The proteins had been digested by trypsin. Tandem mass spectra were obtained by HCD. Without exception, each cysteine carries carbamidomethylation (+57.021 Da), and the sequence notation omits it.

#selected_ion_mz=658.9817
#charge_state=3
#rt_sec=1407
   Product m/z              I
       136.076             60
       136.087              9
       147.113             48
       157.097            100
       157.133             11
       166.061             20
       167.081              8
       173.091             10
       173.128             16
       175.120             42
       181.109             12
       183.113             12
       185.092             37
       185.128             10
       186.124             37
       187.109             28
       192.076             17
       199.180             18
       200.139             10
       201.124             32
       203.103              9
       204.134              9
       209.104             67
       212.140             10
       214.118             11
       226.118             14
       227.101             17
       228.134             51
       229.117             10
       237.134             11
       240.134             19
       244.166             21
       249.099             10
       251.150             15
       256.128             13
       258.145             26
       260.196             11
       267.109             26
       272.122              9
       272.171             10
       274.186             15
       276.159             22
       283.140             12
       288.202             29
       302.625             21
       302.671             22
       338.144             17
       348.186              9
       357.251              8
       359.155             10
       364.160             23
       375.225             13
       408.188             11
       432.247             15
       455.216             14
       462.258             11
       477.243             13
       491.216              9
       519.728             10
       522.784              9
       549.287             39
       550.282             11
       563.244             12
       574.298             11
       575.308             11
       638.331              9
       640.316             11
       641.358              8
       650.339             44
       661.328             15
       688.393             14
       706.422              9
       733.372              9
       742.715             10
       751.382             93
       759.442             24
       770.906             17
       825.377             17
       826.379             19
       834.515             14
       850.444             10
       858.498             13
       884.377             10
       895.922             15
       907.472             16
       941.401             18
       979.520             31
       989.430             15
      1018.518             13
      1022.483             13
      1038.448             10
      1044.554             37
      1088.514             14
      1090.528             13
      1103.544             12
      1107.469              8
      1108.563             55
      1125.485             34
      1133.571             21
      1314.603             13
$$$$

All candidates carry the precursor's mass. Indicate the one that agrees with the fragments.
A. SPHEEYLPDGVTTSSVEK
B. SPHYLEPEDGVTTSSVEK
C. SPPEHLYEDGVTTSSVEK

SPPEHLYEDGVTTSSVEK, labeled C.

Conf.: secure
Labelled peaks:
  157.097 a2
  751.382 y7
  136.076 imm(Y)
  147.113 y1
  650.339 y6
  549.287 y5
  185.092 b2
  1125.485 b10
  258.145 y2-H2O
  364.160 internal PEH
  276.159 y2
  907.472 y9
  661.328 b6
  895.922 y16++
  1022.483 y10
  375.225 y3
  477.243 internal PEHL
  1314.603 y12
  563.244 b10++
  462.258 y4
  574.298 internal PPEHL
  850.444 y8
  272.122 internal DGV
  733.372 y7-H2O
  1107.469 b10-H2O
  167.081 b2-H2O